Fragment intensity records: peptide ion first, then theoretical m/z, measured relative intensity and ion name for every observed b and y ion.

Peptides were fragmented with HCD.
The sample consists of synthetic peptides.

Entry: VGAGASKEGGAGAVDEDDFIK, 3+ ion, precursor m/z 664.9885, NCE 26
147.113 8 y1
157.097 31 b2
228.134 15 b3
356.193 8 b5
471.736 15 b12^2
490.732 19 y8^2
507.254 31 b13^2
637.319 12 y5
647.302 15 y13^2
766.362 23 y6
819.386 23 y16^2
854.905 15 y17^2
881.389 100 y7
883.416 58 y18^2
885.442 12 b11
918.934 38 y19^2
942.464 15 b12
947.445 88 y20^2
980.457 42 y8
1013.501 27 b13
1051.494 8 y9
1108.516 12 y10

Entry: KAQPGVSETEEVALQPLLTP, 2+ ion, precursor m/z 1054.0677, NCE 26
116.071 12 y1
200.139 1 b2
217.118 30 y2
328.198 34 b3
330.202 5 y3
443.286 1 y4
482.272 3 b5
540.339 100 y5
578.778 12 b11^2
581.341 21 b6
628.312 45 b12^2
663.830 100 b13^2
668.398 14 y6
720.372 73 b14^2
784.402 78 b15^2
797.415 7 b8
832.928 47 b16^2
852.519 1 y8
889.470 41 b17^2
946.012 34 b18^2
996.536 79 b19^2
1027.505 7 b10
1156.548 14 b11
1255.616 29 b12
1326.654 22 b13
1439.738 23 b14
1567.796 25 b15

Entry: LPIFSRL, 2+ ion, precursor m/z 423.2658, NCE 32
211.144 19 b2
366.724 33 y6^2
375.235 8 y3
522.303 100 y4
635.388 60 y5
732.440 28 y6

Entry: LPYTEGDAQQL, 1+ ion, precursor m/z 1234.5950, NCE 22
260.160 3 y2
374.207 1 b3
388.219 4 y3
459.256 2 y4
475.255 3 b4
604.298 25 b5
631.305 11 y6
661.319 6 b6
760.347 17 y7
776.346 47 b7
847.383 44 b8
861.395 28 y8
975.442 89 b9
1024.458 18 y9
1103.500 100 b10
1121.511 24 y10

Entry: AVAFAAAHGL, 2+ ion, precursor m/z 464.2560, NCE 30
171.113 80 b2
242.150 34 b3
326.182 42 y3
343.685 8 y7^2
379.203 4 y8^2
389.218 4 b4
397.219 14 y4
460.255 2 b5
468.257 24 y5
539.294 61 y6
686.362 43 y7
739.389 5 b8
757.399 100 y8
856.468 2 y9

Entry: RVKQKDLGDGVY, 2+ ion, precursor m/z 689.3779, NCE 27
182.081 3 y1
281.150 2 y2
384.272 3 b3
434.772 2 b7^2
463.283 2 b8^2
512.330 3 b4
520.796 23 b9^2
549.307 12 b10^2
598.841 100 b11^2
623.304 3 y6
640.425 5 b5
755.452 7 b6
866.425 2 y8
868.536 6 b7
925.558 3 b8
1040.585 4 b9
1097.606 2 b10

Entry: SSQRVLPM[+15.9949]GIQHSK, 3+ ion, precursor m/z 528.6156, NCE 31
147.113 16 y1
175.071 9 b2
230.119 6 b4^2
234.145 11 y2
279.653 14 b5^2
306.677 1 y5^2
335.188 4 y6^2
336.195 16 b6^2
371.204 11 y3
384.722 19 b7^2
408.705 3 y7^2
457.232 90 y8^2
458.239 14 b8^2
459.231 16 b4
486.750 6 b9^2
499.262 16 y4
513.774 4 y9^2
558.299 49 b5
607.322 1 b11^2
612.346 7 y5
641.358 7 y11^2
669.368 47 y6
671.383 100 b6
675.851 3 b12^2
705.388 17 y12^2
748.904 7 y13^2
816.403 16 y7
913.456 39 y8
915.472 6 b8
972.493 6 b9

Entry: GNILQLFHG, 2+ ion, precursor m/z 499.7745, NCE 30
172.072 100 b2
213.098 69 y2
285.156 46 b3
360.167 31 y3
473.251 36 y4
601.309 50 y5
714.393 96 y6
827.477 16 y7

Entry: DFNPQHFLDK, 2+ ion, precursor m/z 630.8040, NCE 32
147.113 20 y1
262.140 20 y2
263.103 52 b2
375.224 9 y3
377.146 13 b3
442.735 51 y7^2
474.198 1 b4
499.756 25 y8^2
522.292 17 y4
573.291 6 y9^2
602.257 1 b5
659.351 32 y5
739.316 9 b6
787.410 8 y6
884.462 100 y7
886.384 7 b7
998.505 19 y8
1114.495 5 b9